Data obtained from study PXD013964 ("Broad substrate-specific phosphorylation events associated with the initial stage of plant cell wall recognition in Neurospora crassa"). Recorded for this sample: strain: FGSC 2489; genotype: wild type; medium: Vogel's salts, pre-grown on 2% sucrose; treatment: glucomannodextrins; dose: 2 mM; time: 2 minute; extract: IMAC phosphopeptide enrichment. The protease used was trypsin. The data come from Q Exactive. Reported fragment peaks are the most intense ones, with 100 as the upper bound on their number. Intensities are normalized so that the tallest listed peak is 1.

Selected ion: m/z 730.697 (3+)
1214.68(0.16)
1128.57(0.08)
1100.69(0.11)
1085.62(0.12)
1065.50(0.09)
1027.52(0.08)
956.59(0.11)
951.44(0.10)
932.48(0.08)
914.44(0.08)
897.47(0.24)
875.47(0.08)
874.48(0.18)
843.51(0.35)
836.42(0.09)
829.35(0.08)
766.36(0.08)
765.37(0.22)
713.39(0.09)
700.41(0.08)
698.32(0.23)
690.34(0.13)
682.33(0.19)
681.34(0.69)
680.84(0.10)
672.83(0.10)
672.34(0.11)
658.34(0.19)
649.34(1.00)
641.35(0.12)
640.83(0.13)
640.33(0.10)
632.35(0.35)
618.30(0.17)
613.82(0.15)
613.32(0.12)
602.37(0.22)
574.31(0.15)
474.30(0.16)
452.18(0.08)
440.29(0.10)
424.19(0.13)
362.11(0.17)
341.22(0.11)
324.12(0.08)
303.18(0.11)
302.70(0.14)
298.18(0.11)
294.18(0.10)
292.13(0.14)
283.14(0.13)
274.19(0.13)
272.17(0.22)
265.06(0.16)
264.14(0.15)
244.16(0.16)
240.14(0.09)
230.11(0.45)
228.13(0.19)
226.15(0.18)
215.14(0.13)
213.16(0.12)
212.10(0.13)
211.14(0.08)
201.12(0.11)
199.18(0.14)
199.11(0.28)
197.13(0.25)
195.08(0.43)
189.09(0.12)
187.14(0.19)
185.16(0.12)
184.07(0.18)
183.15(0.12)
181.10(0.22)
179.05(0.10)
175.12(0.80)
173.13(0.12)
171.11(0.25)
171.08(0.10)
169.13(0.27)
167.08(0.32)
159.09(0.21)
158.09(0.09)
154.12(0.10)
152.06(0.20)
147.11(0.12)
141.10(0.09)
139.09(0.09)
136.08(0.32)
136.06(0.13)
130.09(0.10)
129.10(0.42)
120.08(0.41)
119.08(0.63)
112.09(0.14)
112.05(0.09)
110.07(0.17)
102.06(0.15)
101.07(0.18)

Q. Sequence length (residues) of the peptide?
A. Number of residues: 18.

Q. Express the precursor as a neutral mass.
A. 2189.069 Da, found by subtracting 1.00728 from the m/z and multiplying the difference by 3.

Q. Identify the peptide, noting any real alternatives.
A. TQPS[Phospho]PEQKEEILQQSIVR, near certain, 99%

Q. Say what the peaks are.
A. 101.07 immonium Q, 102.06 immonium E, 112.09 immonium R-NH3, 158.09 y1-NH3+, 175.12 y1+, 212.10 b2-H2O+, 230.11 b2+, 274.19 y2+, 474.30 y4+, 602.37 y5+, 713.39 y6-NH3+, 843.51 y7+, 932.48 y15++, 956.59 y8+, 1214.68 y10+

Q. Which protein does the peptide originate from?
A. AT hook domain-containing protein (NCU01623, Q1K556), residues 171 to 188.

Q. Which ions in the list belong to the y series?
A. y1, y2, y4, y5, y7, y8, y10 and y15.